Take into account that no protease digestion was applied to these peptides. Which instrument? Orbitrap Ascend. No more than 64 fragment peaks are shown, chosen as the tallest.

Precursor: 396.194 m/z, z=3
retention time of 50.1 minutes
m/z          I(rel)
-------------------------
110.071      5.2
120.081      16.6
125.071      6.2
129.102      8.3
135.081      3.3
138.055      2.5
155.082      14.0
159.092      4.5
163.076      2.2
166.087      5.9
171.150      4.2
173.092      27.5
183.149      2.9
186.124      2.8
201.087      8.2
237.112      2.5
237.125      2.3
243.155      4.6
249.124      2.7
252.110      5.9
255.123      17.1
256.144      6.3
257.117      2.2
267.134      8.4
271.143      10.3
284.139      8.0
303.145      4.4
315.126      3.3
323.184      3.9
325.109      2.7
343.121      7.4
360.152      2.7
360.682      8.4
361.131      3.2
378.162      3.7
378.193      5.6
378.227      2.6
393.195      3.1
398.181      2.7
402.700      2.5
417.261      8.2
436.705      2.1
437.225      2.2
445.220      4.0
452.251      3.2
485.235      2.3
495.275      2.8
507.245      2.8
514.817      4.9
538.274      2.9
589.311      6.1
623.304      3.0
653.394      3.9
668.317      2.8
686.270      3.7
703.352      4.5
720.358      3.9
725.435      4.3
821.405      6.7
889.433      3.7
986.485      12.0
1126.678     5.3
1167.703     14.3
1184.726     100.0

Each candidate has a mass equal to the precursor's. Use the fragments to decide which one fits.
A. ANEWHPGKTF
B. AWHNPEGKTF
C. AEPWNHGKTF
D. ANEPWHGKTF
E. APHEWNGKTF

Selected: C, AEPWNHGKTF.

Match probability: 0.99
Fragment ions: imm(H) (110.071); imm(F) (120.081); imm(W) (159.092); y1 (166.087); a2 (173.092); b2 (201.087); y2-H2O (249.124); y2 (267.134); int(HGK) (323.184); int(PWN) (398.181); y7-NH3^2 (436.705); int(NHGK) (437.225); y7^2 (445.220); y4 (452.251); y8-NH3^2 (485.235); y5 (589.311); y6 (703.352); int(PWNHGK) (720.358); y7 (889.433); y8 (986.485)